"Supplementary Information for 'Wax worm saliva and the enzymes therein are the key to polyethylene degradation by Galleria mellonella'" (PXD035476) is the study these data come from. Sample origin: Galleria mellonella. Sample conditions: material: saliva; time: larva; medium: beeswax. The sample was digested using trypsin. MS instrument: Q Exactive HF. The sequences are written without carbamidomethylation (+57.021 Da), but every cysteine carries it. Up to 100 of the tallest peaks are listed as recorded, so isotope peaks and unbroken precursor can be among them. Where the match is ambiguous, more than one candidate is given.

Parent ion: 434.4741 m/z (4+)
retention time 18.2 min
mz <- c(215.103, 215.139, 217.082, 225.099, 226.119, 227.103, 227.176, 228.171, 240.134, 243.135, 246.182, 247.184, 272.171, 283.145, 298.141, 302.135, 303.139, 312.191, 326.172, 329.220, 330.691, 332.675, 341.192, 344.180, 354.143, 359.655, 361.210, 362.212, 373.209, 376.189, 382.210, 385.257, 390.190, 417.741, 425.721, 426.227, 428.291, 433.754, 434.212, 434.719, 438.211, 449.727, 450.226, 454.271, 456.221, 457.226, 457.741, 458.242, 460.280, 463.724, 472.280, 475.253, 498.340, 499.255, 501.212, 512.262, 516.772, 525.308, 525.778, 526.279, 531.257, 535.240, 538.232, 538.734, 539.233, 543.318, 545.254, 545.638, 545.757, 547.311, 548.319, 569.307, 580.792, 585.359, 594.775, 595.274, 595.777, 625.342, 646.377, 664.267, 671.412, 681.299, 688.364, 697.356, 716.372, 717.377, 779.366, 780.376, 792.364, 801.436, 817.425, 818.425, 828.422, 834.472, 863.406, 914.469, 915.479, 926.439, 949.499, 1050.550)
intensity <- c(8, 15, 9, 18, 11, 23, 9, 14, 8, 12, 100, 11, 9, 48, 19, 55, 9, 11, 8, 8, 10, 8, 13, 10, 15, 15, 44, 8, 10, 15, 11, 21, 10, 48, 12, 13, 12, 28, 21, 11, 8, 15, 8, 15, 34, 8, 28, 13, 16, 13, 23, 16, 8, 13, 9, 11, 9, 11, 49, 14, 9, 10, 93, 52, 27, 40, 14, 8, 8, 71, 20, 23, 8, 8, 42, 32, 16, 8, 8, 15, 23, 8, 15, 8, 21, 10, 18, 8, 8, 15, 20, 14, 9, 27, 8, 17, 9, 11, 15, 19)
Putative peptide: YFSHEKPEAVSVDVK
Posterior probability: 99%
Mods: none
Formula: C79H119N19O25
Calculated mass: 1733.8625 Da
Error: +2.8 ppm
Share of listed intensity explained: 27%
Bonds covered: 7 of 14
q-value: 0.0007
Source protein: Uncharacterized protein LOC113510482 (LOC113510482, A0A6J1WG68)
Protein positions: 985-999
Protein's organism: Galleria mellonella
Peak labels:
- y2-H2O, 228.171
- y2, 246.182
- y2 13C, 247.184
- a2, 283.145
- int PEA, 298.141
- int SVD, 302.135
- int SVD 13C, 303.139
- y3-NH3, 344.180
- int SHE, 354.143
- y3, 361.210
- y3 13C, 362.212
- y4, 460.280
- int FSHE, 501.212
- b9++, 545.254
- b9++ 13C, 545.757
- y5, 547.311
- y5 13C, 548.319
- y6, 646.377
- b5, 664.267
- b6, 792.364